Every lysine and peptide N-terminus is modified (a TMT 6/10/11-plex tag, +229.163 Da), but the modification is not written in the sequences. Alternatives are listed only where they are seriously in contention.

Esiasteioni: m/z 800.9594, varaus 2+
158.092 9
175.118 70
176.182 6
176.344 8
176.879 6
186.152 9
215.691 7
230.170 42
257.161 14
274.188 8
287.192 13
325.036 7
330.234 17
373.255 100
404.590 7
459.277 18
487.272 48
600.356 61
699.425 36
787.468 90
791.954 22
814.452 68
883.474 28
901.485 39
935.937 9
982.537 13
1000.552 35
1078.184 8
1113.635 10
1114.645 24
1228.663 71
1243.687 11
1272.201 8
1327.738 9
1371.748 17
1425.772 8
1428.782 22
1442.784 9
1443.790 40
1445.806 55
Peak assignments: {"y(1) +R": 175.12, "y(2) +V": 274.19, "y(3) +V": 373.26, "y(7)": 787.47, "y(10) +LVD": 1114.65, "y(11) +E": 1243.69, "b(1) +G": 287.19, "b(3) +AE": 487.27, "b(4) +L": 600.36, "b(5) +V": 699.43, "b(6) +D": 814.45, "b(7) +S": 901.49, "b(8) +V": 1000.55, "b(9) +L": 1113.64, "b(10) +D": 1228.66, "b(11) +V": 1327.74, "y(1)-NH3": 158.09, "y(2)-NH3": 257.16, "b(7)-H2O": 883.47, "b(8)-H2O": 982.54, "a(2)": 330.23, "a(3)": 459.28, "parent-H2O(2+)": 791.95, "cleaved tag": 230.17}
First choice: GAELVDSVLDVVR
Certainty: confident
Calculated monoisotopic mass: 1599.9035 Da
Backbone bonds with an ion: 12 of 12
Neutral mass: 1599.904 Da
Residues the ladder does not order: none

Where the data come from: Source species: Canis lupus familiaris. Conditions of this sample: strain: MDCK-II. The sample was digested using trypsin. Recorded on Orbitrap Fusion Lumos.